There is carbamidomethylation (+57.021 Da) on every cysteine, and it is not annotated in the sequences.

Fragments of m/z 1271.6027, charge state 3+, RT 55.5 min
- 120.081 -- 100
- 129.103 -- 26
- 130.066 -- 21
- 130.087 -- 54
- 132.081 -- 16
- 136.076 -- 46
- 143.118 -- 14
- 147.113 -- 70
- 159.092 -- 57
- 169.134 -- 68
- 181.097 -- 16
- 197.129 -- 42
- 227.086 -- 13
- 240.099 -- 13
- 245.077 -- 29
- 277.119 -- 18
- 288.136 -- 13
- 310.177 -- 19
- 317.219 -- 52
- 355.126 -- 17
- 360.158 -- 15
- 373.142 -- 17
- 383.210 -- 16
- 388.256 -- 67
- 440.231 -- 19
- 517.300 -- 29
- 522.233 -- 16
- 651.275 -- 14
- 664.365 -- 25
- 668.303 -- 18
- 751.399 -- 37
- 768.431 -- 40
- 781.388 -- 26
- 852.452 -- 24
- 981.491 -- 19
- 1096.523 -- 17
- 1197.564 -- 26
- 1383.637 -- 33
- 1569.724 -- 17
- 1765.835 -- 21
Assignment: GGTGNGLEIMLDIQQDEYLPVWGETDETSFEAGIK
Confidence in the match: highly likely, 90%
Alternative assignments: nothing close
Elemental formula: C167H254N40O60S; Theoretical neutral mass: 3811.7775 Da; Precursor error: +2.3 ppm; Matched intensity: 81%; Protein match: Acid-sensing ion channel 1 (ASIC1, P78348); Residues: 212-246; Species: Homo sapiens; Stretches of unproven order: G1-L19, P20-V21, G23-E24, G33-I34
Annotated peaks: F immonium at 120.08; y1-H2O+ at 129.10; y1-NH3+ at 130.09; Y immonium at 136.08; y1+ at 147.11; W immonium at 159.09; int. PV-CO at 169.13; int. PV at 197.13; int. DE at 245.08; int. FE at 277.12; y3+ at 317.22; int. MLD at 360.16; int. PVW at 383.21; y4+ at 388.26; int. PVWG at 440.23; y5+ at 517.30; y6+ at 664.37; b8-H2O+ at 668.30; y7+ at 751.40; b9-H2O+ at 781.39; y8+ at 852.45; y9+ at 981.49; y10+ at 1096.52; y11+ at 1197.56; y13+ at 1383.64; y14+ at 1569.72; y16+ at 1765.84

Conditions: The specimen is from Homo sapiens. For digestion, trypsin was used. MS2 fragmentation method: HCD.